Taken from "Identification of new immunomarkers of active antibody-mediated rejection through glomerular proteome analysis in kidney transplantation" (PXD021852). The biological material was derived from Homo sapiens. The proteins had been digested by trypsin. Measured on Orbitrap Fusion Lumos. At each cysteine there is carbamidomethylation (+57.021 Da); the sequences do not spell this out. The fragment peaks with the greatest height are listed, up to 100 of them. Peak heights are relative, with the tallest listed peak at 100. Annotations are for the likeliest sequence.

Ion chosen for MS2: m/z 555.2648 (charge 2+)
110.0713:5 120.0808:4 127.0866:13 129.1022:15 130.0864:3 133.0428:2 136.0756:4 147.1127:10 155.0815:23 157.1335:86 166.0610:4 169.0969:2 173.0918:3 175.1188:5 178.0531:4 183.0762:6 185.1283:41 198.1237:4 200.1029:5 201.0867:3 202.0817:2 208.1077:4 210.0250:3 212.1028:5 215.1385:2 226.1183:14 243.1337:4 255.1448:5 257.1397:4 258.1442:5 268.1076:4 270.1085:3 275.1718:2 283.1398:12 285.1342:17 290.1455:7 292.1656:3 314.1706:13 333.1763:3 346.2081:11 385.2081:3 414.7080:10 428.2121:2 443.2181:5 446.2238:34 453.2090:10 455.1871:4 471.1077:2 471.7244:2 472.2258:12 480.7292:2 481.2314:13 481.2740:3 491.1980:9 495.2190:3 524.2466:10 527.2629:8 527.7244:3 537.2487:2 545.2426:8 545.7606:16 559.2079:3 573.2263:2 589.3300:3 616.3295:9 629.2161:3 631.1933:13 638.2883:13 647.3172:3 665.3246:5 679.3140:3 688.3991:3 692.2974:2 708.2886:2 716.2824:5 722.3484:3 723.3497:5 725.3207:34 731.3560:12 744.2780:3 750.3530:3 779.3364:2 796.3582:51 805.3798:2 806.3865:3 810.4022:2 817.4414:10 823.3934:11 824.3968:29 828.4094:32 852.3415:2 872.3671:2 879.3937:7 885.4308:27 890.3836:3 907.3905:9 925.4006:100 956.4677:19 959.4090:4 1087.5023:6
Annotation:
- y(1), 175.1188
- y(2), 290.1455
- y(3), 453.2090
- y(4), 524.2466
- y(5), 638.2883
- y(6), 725.3207
- y(7), 796.3582
- y(8), 925.4006
- b(2), 185.1283
- b(3), 314.1706
- b(4), 385.2081
- y(6)-NH3, 708.2886
- y(7)-NH3, 779.3364
- y(8)-H2O, 907.3905
- a(2), 157.1335
- internal EA-CO, 173.0918
- internal EA-H2O, 183.0762
- internal EA, 201.0867
- internal SN, 202.0817
- internal IE-CO, 215.1385
- internal IE, 243.1337
- imm Y, 136.0756
Candidate sequences:
1. AIEASNAYS[Formyl]R - fairly confident
Elemental formula: C46H72N14O18 | Theoretical neutral mass: 1108.5149 Da | Precursor error: +0.1 ppm | Explained intensity: 42% | Cleavages seen: 8 of 9 | Protein: Laminin subunit alpha-5 (LAMA5, O15230) | Position in protein: 2518-2527 | Stretches of unproven order: A1-I2